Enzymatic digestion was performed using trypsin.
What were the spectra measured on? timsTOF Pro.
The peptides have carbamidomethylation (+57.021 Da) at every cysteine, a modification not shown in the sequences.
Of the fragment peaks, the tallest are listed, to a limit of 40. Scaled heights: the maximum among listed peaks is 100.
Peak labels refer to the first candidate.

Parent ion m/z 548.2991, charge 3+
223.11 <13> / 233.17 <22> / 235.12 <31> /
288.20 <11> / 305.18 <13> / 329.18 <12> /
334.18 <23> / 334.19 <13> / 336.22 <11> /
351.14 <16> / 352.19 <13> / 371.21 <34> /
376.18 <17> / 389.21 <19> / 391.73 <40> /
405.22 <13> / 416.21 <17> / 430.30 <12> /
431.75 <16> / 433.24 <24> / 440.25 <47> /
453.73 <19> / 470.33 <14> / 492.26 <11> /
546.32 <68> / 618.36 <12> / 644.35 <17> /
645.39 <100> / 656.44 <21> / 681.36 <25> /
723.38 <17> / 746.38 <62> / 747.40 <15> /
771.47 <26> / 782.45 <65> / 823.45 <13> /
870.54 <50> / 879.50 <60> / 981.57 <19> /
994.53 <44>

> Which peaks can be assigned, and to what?
y3 305.18
y4 433.24
y5 546.32
y6 645.39
y7 782.45
y7++ 391.73
y8 879.50
y8++ 440.25
y9 994.53
b3 389.21
y4-NH3 416.21
b3-H2O 371.21
b6-H2O 746.38
PH internal 235.12
FID internal 376.18

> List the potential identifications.
* QFIFIDPHVLQSAK (confident, 99%)

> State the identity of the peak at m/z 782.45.
m/z 782.45 = y7; the last 7 residues (HVLQSAK), charge 1+.

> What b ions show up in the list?
b3.

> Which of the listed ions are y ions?
y3, y4, y5, y6, y7, y8 and y9.